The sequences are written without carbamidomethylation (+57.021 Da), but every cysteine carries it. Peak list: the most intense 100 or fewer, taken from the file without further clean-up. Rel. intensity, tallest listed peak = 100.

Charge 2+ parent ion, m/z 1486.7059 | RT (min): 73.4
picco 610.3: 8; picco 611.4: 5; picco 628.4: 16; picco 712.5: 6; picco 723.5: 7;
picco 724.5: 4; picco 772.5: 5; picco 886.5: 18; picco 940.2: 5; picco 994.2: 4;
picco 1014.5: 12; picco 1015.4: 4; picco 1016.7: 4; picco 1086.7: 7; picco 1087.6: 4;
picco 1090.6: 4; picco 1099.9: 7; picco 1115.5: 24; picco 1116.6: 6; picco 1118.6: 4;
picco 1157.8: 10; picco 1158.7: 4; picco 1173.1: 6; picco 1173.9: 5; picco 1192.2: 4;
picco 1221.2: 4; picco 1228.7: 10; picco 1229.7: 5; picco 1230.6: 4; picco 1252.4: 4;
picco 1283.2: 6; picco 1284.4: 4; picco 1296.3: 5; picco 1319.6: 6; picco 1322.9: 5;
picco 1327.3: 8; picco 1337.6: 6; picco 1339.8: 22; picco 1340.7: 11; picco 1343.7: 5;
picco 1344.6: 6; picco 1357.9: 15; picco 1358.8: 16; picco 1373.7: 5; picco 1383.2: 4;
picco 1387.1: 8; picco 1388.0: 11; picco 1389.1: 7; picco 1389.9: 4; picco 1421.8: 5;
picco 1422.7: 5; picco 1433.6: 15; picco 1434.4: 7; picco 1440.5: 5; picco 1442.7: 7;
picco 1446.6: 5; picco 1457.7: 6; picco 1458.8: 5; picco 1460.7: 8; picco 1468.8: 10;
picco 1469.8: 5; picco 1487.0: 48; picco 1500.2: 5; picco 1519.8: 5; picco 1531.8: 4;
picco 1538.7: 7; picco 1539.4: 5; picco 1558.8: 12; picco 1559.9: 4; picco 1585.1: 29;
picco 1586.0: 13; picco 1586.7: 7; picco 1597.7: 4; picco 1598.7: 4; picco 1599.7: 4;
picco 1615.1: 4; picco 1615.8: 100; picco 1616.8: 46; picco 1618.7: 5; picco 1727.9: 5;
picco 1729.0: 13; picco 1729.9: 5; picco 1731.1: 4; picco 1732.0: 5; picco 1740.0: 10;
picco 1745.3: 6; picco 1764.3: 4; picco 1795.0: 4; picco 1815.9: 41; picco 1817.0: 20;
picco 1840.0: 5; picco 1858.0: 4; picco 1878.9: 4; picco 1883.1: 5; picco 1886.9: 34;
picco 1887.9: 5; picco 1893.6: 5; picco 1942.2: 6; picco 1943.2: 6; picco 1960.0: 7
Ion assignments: 723.5 (y6); 886.5 (y7 +Y); 1014.5 (y8 +Q); 1115.5 (y9 +T); 1228.7 (y10 +L); 1343.7 (y11 +D); 1457.7 (y12 +N); 1558.8 (y13 +T); 1615.8 (y14 +G); 1729.0 (y15 +I); 1815.9 (y16 +S); 1886.9 (y17 +A); 628.4 (b6); 1086.7 (b10); 1157.8 (b11 +A); 1357.9 (b13 +SI); 1858.0 (b18); 1597.7 (y14-H2O); 610.3 (b6-H2O); 1339.8 (b13-H2O); 1727.9 (b17-NH3); 1840.0 (b18-H2O); 1942.2 (b19-NH3); 724.5 (y6 isotope); 1015.4 (y8 isotope); 1087.6 (b10 isotope); 1116.6 (y9 isotope); 1158.7 (b11 isotope); 1229.7 (y10 isotope); 1340.7 (b13-H2O isotope); 1358.8 (b13 isotope); 1458.8 (y12 isotope); 1559.9 (y13 isotope); 1616.8 (y14 isotope); 1729.9 (y15 isotope); 1817.0 (y16 isotope); 1887.9 (y17 isotope); 1943.2 (b19-NH3 isotope)
Candidate: SAQVLEPVDFASIGTNDLTQYCMAADR
How sure: probable, 90%
Monoisotopic mass: 2971.3692 Da
Matched intensity: 56%
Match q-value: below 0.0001
Precursor neutral mass: 2971.397 Da
Order not fixed by the main ion series: S1-E6, P7-F10, C22-R27

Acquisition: Sample origin: Cutibacterium granulosum DSM 20700. Peptides were generated by digestion with trypsin. Spectra were acquired by CID fragmentation; the instrument was Orbitrap Fusion Lumos. Fragments were measured at unit resolution, so match them within 0.5 m/z.